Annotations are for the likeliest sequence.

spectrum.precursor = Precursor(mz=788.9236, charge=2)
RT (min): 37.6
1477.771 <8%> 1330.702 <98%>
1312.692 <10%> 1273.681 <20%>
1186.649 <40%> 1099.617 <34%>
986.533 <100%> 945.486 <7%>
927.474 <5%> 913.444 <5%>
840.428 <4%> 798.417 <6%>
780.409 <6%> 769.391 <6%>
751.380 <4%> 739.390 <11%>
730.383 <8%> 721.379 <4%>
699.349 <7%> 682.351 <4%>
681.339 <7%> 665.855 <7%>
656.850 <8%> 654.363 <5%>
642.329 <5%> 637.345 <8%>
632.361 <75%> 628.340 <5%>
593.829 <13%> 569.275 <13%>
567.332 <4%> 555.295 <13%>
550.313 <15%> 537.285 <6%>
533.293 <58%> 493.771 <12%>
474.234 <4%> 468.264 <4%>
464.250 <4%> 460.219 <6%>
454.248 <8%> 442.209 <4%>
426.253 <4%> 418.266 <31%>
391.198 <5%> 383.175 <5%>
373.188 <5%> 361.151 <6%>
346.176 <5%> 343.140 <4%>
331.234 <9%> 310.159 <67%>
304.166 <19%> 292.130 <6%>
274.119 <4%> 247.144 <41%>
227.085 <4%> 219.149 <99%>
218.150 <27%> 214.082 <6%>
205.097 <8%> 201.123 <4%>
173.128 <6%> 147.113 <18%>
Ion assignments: {"147.113": "y1", "201.123": "y2-NH3", "205.097": "FG internal", "218.150": "y2", "219.149": "a2", "247.144": "b2", "274.119": "FGS-H2O internal", "292.130": "FGS internal", "304.166": "b3", "331.234": "y3", "373.188": "b4-H2O", "391.198": "b4", "418.266": "y4", "426.253": "K(bio)V-CO internal", "454.248": "K(bio)V internal", "460.219": "b5-H2O", "468.264": "IK(bio) internal", "493.771": "y7++", "533.293": "y5", "537.285": "SIK(bio)-H2O internal", "550.313": "y8++", "555.295": "SIK(bio) internal", "567.332": "IK(bio)V internal", "569.275": "K(bio)VD internal", "593.829": "y9++", "628.340": "y10-H2O++", "632.361": "y6", "637.345": "y10++", "642.329": "SSIK(bio) internal", "654.363": "SIK(bio)V internal", "656.850": "y11-H2O++", "665.855": "y11++", "730.383": "y12-H2O++", "739.390": "y12++", "780.409": "prec-NH3++", "927.474": "b7-H2O", "945.486": "b7", "986.533": "y7", "1099.617": "y8", "1186.649": "y9", "1273.681": "y10", "1312.692": "y11-H2O", "1330.702": "y11", "1477.771": "y12"}
Assignment: VFGSSIK(bio)VDSLAK (confidence 0.90)
Mods: biotinylation on K7
Mass error: -0.3 ppm
Explained intensity: 85%
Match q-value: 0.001
Protein's organism: Drosophila melanogaster
Observed mass: 1575.833 Da

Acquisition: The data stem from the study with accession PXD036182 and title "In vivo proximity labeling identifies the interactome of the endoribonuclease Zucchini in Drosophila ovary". The sample is from Drosophila melanogaster. Conditions of this sample: material: ovary; extract: streptavidin-enriched biotinylated peptides. Peptides were produced with trypsin as the protease. The mass spectrometer used was Orbitrap Eclipse, with HCD as the fragmentation method.